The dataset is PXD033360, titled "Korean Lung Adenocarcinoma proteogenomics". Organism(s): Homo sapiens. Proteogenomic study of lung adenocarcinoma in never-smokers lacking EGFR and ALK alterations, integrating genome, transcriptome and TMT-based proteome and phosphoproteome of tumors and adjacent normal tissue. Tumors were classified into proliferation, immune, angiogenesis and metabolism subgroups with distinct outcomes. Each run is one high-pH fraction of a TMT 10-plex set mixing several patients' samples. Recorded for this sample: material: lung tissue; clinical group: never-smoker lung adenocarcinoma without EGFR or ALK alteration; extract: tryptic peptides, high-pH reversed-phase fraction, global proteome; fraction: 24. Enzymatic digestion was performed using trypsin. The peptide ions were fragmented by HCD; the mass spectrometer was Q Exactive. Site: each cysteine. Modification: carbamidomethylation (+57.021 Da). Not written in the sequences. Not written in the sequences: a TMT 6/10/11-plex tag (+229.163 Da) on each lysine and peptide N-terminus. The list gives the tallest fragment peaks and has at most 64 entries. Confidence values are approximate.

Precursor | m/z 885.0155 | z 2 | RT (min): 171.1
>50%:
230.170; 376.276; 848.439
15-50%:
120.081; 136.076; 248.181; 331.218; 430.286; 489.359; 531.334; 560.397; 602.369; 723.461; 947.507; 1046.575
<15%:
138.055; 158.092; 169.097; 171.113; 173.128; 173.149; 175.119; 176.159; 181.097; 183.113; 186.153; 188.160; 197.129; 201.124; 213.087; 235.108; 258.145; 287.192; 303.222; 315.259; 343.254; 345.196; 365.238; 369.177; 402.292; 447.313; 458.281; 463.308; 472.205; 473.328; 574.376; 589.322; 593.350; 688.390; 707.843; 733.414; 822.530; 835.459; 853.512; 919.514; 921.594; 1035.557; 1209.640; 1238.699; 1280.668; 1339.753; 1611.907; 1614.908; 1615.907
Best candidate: TVTAMDVVYALK
Certainty: 0.99
Elemental formula: C75[13C]8H139N15[15N]2O22S
Calculated mass: 1768.0210 Da
Intensity explained: 67%
From protein: Histone H4 (H4C1, P62805)
Protein positions: 81-92
Organism: Homo sapiens
Residues the ladder does not order: none
Fragment assignments:
136.076  imm(Y)
173.128  internal VT-CO
183.113  internal VT-H2O
201.124  internal VT
230.170  intact tag
235.108  internal YA
303.222  a1+
331.218  b1+
376.276  y1+
402.292  a2+
430.286  b2+
489.359  y2+
531.334  b3+
560.397  y3+
574.376  a4+
602.369  b4+
723.461  y4+
733.414  b5+
822.530  y5+
848.439  b6+
919.514  a7+
921.594  y6+
947.507  b7+
1046.575  b8+
1209.640  b9+
1238.699  y9+
1280.668  b10+
1339.753  y10+